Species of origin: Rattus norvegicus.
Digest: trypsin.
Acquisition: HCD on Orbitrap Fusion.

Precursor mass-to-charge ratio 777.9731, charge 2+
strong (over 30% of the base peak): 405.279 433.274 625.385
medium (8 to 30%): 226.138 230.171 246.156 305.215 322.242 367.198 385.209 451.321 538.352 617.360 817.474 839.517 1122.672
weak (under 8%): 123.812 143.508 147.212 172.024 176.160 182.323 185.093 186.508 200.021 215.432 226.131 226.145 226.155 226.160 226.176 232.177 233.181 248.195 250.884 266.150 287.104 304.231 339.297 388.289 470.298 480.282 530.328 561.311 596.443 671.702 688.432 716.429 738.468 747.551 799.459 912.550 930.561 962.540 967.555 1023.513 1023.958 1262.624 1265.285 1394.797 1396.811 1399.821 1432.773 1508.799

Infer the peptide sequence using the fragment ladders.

Precursor neutral mass is 1553.932 Da (m/z 777.9731, charge state 2+).

y fragments, read from the C-terminus, starting with one water and one proton (19.018):
y1 451.321: +432.303 = K(+304.21)
y2 538.352: +87.031 = S
y3 625.385: +87.033 = S
y4 738.468: +113.083 = L/I
y5 839.517: +101.049 = T
y 1122.672: +283.155 = a gap (residues unknown)
How far from the last y ion to MH+? 432.27 = Q with the terminal +304.21

b series | from N-terminus | start H+ (1.007):
b1 433.274: +432.267 = Q with the terminal +304.21
b2 530.328: +97.054 = P
b3 617.360: +87.032 = S
b4 716.429: +99.069 = V
b5 817.474: +101.045 = T
b6 930.561: +113.087 = L/I
Step from the final b ion to the whole peptide (MH+ - H2O): 606.37 = a gap (residues unknown)

The match is the peptide [TMTpro]-QPSVTISSK[TMTpro]. Its calculated mass is 1553.927 Da. These steps cannot tell L from I.

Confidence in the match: confident
Identified fragments:
185.093  int. PS
305.215  tag ion
385.209  int. PSVT
405.279  a1
433.274  b1
451.321  y1
530.328  b2
538.352  y2
617.360  b3
625.385  y3
688.432  a4
716.429  b4
738.468  y4
799.459  b5-H2O
817.474  b5
839.517  y5
912.550  b6-H2O
930.561  b6
1122.672  y8